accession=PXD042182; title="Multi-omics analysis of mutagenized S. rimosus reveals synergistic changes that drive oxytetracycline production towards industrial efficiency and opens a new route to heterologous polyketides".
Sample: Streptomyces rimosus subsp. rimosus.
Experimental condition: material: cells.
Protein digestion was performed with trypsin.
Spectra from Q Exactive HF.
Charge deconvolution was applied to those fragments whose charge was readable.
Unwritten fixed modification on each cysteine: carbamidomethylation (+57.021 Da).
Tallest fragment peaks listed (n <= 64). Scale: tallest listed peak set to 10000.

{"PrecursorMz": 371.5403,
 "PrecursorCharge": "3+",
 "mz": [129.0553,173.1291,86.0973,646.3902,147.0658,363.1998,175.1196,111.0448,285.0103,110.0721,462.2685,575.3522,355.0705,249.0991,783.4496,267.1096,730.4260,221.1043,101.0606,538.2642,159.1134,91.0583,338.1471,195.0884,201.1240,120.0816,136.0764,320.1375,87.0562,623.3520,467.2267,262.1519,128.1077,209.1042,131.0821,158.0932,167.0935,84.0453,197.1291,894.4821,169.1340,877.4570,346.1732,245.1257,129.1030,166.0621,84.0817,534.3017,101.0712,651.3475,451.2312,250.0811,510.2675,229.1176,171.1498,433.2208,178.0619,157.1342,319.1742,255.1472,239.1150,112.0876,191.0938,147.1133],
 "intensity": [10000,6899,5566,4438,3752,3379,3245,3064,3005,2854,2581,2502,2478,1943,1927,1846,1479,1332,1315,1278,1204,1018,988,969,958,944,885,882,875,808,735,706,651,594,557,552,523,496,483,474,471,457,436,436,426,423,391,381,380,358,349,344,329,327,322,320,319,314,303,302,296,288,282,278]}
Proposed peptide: SIEHALVTSR
Confidence: confident
Lower-ranked matches: nothing close
PTMs: none | Matched intensity: 54% | Cleavages seen: 8 of 9 | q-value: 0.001 | Source protein: Pyruvate dehydrogenase (Ubiquinone) (poxB, A0ABY3YVT6) | Residues: 173-182 | Species: Streptomyces rimosus | Stretches of unproven order: S1-I2
Peak labels:
| m/z | ion |
|---|---|
| 175.12 | y1 |
| 262.15 | y2 |
| 363.20 | y3 |
| 462.27 | y4 |
| 575.35 | y5 |
| 646.39 | y6 |
| 783.45 | y7 |
| 201.12 | b2 |
| 467.23 | b4 |
| 538.26 | b5 |
| 651.35 | b6 |
| 158.09 | y1-17 |
| 245.13 | y2-17 |
| 346.17 | y3-17 |
| 894.48 | y8-18 |
| 173.13 | a2 |
| 510.27 | a5 |
| 623.35 | a6 |
| 209.10 | int HA |
| 239.12 | int EH-28 |
| 249.10 | int EH-18 |
| 267.11 | int EH |
| 320.14 | int EHA-18 |
| 338.15 | int EHA |
| 451.23 | int IEHA |
| 84.05 | imm(E-18) |
| 86.10 | imm(L/I) |
| 110.07 | imm(H) |
| 112.09 | imm(R-17) |